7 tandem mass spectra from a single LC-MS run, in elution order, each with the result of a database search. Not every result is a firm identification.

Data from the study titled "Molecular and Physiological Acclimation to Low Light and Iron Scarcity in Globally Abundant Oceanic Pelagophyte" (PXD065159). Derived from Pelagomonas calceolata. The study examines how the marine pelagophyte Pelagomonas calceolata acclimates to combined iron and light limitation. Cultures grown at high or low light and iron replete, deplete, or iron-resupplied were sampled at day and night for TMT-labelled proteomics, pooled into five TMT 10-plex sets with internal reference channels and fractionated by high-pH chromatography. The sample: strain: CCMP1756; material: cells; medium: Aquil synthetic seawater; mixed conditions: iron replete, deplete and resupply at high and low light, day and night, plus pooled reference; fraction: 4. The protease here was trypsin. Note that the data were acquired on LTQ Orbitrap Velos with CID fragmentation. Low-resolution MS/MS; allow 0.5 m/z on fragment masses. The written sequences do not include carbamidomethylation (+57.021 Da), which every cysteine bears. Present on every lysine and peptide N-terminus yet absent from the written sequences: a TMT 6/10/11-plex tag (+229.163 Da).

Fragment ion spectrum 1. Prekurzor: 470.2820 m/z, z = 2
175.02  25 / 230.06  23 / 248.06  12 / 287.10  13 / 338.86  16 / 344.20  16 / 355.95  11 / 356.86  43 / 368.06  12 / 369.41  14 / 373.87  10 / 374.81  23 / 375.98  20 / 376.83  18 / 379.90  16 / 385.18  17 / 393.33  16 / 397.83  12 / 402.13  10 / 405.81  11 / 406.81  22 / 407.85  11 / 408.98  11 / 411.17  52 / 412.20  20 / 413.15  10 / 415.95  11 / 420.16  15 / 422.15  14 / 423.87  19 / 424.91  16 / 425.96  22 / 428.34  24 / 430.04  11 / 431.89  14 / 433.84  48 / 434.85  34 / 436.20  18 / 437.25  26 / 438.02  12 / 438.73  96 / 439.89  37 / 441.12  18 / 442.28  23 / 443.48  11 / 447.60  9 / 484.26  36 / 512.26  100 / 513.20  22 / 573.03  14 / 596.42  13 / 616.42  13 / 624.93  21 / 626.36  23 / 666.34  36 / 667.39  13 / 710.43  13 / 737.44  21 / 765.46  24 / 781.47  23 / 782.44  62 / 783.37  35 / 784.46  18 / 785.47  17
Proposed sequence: GGPAPGVR, 65%
Fragment ions: 175.02 is y1 | 287.10 is b1 | 344.20 is b2 | 428.34 is y4 | 512.26 is b4 | 513.20 is b4 13C | 596.42 is y6 | 666.34 is b6 | 667.39 is b6 13C | 765.46 is b7

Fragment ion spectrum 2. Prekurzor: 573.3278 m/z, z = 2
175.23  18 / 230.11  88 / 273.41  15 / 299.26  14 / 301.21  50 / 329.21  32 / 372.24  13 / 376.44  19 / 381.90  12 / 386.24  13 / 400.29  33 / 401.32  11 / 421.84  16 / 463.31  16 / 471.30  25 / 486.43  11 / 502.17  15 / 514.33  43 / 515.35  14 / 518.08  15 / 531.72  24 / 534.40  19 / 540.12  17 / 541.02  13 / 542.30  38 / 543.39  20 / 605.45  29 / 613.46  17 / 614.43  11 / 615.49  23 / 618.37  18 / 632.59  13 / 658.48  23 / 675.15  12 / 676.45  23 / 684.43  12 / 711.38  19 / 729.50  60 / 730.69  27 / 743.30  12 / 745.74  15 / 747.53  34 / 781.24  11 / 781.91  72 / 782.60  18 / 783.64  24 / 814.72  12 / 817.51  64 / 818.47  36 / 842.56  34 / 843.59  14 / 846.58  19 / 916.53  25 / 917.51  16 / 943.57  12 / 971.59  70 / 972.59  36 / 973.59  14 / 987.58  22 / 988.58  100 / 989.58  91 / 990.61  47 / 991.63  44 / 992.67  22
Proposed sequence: VGQTNLER, 95%
Bonds covered: 7 of 7; Protein: NADH dehydrogenase [ubiquinone] 1 alpha subcomplex subunit 13 (PECAL_2P24760, A0A8J2WX44)
Fragment ions: 175.23 is y1 | 301.21 is a1 | 329.21 is b1 | 386.24 is b2 | 400.29 is y3-NH3 or y7-H2O(2+) | 486.43 is a3 | 514.33 is b3 | 515.35 is b3 13C | 615.49 is b4 | 711.38 is b5-H2O | 729.50 is b5 | 730.69 is b5 13C | 817.51 is y7 | 818.47 is y7 13C | 842.56 is b6 | 843.59 is b6 13C | 943.57 is a7 | 971.59 is b7 | 972.59 is b7 13C

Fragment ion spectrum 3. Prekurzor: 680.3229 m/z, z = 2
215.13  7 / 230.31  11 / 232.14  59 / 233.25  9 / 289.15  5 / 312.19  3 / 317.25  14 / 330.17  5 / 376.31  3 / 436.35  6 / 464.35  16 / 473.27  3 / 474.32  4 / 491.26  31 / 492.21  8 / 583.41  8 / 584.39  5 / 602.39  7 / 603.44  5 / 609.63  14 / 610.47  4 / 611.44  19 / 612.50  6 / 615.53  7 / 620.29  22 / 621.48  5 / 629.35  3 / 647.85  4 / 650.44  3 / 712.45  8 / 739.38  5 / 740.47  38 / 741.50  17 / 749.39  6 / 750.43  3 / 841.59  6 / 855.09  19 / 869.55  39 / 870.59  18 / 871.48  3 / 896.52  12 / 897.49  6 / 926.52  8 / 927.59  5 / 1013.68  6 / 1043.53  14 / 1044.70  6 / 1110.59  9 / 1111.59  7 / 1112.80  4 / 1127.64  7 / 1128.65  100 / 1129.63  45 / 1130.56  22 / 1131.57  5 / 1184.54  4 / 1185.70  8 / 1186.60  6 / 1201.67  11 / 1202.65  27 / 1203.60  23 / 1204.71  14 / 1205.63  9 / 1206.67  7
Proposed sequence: SFFEEGSDGR, 99%
Bonds covered: 9 of 9; Protein: Uncharacterized protein (PECAL_1P29370, A0A8J2S6R7)
Fragment ions: 215.13 is y2-NH3 | 232.14 is y2 | 317.25 is b1 | 330.17 is y3-NH3 | 436.35 is a2 | 464.35 is b2 | 473.27 is y5-H2O | 474.32 is y5-NH3 | 491.26 is y5 | 492.21 is y5 13C | 583.41 is a3 | 602.39 is y6-H2O | 611.44 is b3 | 612.50 is b3 13C | 620.29 is y6 | 621.48 is y6 13C | 712.45 is a4 | 740.47 is b4 | 741.50 is b4 13C | 749.39 is y7 | 750.43 is y7 13C | 841.59 is a5 | 869.55 is b5 | 870.59 is b5 13C | 896.52 is y8 | 897.49 is y8 13C | 926.52 is b6 | 927.59 is b6 13C | 1013.68 is b7 | 1043.53 is y9 | 1044.70 is y9 13C | 1110.59 is b8-H2O | 1128.65 is b8 | 1129.63 is b8 13C | 1185.70 is b9 | 1186.60 is b9 13C

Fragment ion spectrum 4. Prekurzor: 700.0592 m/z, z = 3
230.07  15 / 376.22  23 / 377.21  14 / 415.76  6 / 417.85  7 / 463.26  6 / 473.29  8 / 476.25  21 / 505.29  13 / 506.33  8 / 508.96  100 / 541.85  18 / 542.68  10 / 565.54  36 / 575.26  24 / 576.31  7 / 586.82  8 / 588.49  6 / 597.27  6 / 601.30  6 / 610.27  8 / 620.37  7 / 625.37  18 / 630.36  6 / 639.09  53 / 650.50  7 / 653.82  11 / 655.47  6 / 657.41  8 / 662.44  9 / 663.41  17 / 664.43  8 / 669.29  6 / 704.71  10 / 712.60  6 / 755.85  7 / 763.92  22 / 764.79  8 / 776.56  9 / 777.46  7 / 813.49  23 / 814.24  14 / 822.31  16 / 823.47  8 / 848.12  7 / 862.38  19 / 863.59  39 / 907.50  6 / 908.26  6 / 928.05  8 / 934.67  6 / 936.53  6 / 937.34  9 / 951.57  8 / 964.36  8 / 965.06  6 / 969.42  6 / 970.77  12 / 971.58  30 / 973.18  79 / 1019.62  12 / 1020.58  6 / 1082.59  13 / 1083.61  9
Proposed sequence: NKEADLFMWEK, 80%
Fragment ions: 376.22 is y1 | 415.76 is b3(2+) | 476.25 is y5-H2O(2+) | 505.29 is y2 | 508.96 is b5(2+) | 541.85 is y6(2+) | 565.54 is b6(2+) | 639.09 is b7(2+) | 704.71 is b8(2+) | 813.49 is b3-NH3 | 822.31 is y4 | 823.47 is y4 13C | 862.38 is b10(2+) | 969.42 is y5 | 1082.59 is y6 | 1083.61 is y6 13C

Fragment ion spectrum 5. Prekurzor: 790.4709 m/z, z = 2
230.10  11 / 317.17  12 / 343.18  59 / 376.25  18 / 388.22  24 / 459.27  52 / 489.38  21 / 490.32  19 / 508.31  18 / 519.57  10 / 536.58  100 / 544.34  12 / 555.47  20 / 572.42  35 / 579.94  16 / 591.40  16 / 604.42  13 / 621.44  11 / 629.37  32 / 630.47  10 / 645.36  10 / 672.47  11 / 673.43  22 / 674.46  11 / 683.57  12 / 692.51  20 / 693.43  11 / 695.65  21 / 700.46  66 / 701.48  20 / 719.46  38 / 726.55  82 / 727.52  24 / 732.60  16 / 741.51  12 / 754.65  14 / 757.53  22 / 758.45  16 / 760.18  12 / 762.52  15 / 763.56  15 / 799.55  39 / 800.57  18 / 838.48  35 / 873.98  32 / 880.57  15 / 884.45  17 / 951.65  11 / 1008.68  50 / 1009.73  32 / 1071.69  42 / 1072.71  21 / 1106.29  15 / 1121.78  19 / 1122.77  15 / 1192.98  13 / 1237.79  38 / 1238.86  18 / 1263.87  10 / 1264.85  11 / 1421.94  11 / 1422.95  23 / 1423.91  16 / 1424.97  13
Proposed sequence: SAALGAVPLLDAPR, 99%
Bonds covered: 8 of 13; Protein: PH domain-containing protein (PECAL_2P20540, A0A8J2SCF7)
Fragment ions: 317.17 is b1 | 343.18 is y3 | 388.22 is b2 | 459.27 is b3 | 544.34 is a4 | 572.42 is b4 | 629.37 is b5 | 630.47 is b5 13C | 672.47 is a6 | 700.46 is b6 | 701.48 is b6 13C | 799.55 is b7 | 800.57 is b7 13C | 880.57 is y8 | 951.65 is y9 | 1008.68 is y10 | 1121.78 is y11 | 1237.79 is b11 | 1238.86 is b11 13C | 1263.87 is y13

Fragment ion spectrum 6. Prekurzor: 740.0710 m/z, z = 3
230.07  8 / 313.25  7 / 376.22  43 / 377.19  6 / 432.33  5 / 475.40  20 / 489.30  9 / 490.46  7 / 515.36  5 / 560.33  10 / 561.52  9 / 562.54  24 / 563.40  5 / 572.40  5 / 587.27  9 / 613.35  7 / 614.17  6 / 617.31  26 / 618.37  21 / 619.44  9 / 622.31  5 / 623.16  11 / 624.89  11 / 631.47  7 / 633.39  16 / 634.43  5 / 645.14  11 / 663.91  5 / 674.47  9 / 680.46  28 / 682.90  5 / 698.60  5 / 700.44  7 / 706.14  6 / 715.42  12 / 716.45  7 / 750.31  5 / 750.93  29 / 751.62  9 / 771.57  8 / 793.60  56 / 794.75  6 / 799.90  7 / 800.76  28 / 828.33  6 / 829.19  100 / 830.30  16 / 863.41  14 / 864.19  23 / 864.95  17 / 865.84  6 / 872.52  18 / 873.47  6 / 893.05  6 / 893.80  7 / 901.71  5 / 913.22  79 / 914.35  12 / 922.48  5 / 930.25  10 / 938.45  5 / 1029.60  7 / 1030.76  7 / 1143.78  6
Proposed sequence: AAADAAASDEADALLASVK, 98%
Bonds covered: 10 of 18; Protein: Uncharacterized protein (PECAL_4P15120, A0A8J2SNH3)
Fragment ions: 376.22 is y1 | 377.19 is y1 13C | 475.40 is y2 | 562.54 is y3 | 563.40 is y3 13C | 587.27 is b11(2+) | 623.16 is y10(2+) | 633.39 is y4 | 634.43 is y4 13C | 645.14 is b12(2+) | 680.46 is b13(2+) | 700.44 is b6 | 715.42 is y12-H2O(2+) | 750.93 is y13-H2O(2+) | 771.57 is b7 | 793.60 is b15(2+) | 829.19 is b16(2+) | 863.41 is b17-H2O(2+) | 872.52 is b17(2+) | 913.22 is b18-H2O(2+)

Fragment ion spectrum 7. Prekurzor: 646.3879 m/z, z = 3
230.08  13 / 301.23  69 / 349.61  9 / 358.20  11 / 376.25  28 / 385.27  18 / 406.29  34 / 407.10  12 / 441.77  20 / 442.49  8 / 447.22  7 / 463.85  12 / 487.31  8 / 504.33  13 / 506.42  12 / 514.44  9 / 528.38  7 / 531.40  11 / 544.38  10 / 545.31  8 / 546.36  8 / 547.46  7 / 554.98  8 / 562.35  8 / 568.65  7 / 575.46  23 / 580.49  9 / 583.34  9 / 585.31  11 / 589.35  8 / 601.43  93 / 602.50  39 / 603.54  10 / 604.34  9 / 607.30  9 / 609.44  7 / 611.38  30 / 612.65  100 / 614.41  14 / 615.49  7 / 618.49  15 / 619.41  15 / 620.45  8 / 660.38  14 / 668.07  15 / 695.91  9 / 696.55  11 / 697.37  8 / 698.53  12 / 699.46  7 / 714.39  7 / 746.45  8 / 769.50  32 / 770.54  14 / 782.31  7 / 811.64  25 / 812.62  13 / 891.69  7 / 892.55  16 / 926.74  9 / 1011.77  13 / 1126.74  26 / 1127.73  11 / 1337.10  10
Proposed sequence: ANVLAALEDPLPQK, 99%
Bonds covered: 11 of 13; Protein: Sodium/calcium exchanger membrane region domain-containing protein (PECAL_4P26850, A0A8J2SMM5)
Fragment ions: 301.23 is b1 | 358.20 is y1-H2O or y4(2+) | 376.25 is y1 | 406.29 is y5(2+) | 441.77 is b7(2+) | 463.85 is y6(2+) | 487.31 is y2-NH3 | 504.33 is y2 | 506.42 is b8(2+) | 514.44 is b3 | 528.38 is y7(2+) | 554.98 is b9-H2O(2+) | 583.34 is y3-H2O | 585.31 is y8(2+) | 601.43 is y3 | 602.50 is y3 13C | 609.44 is b4-H2O | 611.38 is y9-H2O(2+) | 612.65 is b10(2+) | 696.55 is y4-H2O | 698.53 is b5 | 699.46 is b5 13C | 714.39 is y4 | 769.50 is b6 | 770.54 is b6 13C | 811.64 is y5 | 812.62 is y5 13C | 1011.77 is b8 | 1126.74 is b9 | 1127.73 is b9 13C